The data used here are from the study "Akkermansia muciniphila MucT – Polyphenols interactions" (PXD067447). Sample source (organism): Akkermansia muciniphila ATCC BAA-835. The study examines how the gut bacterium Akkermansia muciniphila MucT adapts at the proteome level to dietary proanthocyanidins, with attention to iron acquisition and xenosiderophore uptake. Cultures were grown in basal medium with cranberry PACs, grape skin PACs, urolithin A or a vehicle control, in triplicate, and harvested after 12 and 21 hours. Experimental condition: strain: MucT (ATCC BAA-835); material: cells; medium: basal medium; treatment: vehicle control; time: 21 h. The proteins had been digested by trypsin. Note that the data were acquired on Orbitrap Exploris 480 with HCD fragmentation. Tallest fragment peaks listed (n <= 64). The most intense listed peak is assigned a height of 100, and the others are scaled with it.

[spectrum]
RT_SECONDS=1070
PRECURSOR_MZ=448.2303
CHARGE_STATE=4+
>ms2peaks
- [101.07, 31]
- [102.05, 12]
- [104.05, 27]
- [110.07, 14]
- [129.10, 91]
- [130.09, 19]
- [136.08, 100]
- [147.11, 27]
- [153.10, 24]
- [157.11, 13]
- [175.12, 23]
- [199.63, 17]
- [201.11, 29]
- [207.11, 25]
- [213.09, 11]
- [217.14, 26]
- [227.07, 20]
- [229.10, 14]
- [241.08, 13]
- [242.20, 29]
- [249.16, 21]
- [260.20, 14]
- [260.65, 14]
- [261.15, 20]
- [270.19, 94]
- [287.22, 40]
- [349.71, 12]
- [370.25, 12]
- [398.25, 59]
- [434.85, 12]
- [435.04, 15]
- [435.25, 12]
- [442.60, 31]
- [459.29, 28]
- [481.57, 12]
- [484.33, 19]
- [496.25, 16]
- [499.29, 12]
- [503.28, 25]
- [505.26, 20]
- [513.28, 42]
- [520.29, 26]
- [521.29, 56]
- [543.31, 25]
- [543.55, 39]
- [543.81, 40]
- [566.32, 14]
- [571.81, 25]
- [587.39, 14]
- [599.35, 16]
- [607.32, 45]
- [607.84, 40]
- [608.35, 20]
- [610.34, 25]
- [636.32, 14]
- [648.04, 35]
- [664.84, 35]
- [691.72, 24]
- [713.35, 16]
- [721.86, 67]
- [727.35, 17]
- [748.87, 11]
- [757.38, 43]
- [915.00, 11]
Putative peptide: IYANDAHSYRDLPVR
Certainty: 99%
Runners-up: none
PTMs: none
Chemical formula: C79H120N24O24
Intensity explained: 29%
Neutral mass: 1788.892 Da
Residues the ladder does not order: I1-Y2, S8-R10, L12-V14
Labelled peaks: 110.07 -> imm H | 136.08 -> imm Y | 157.11 -> y1-H2O | 175.12 -> y1 | 249.16 -> a2 | 481.57 -> y12 3+ | 484.33 -> y4 | 503.28 -> y8 2+ | 505.26 -> y13 3+ | 571.81 -> y9 2+ | 599.35 -> y5 | 607.32 -> y10 2+ | 664.84 -> y11 2+ | 713.35 -> y12-NH3 2+ | 721.86 -> y12 2+ | 748.87 -> y13-NH3 2+ | 757.38 -> y13 2+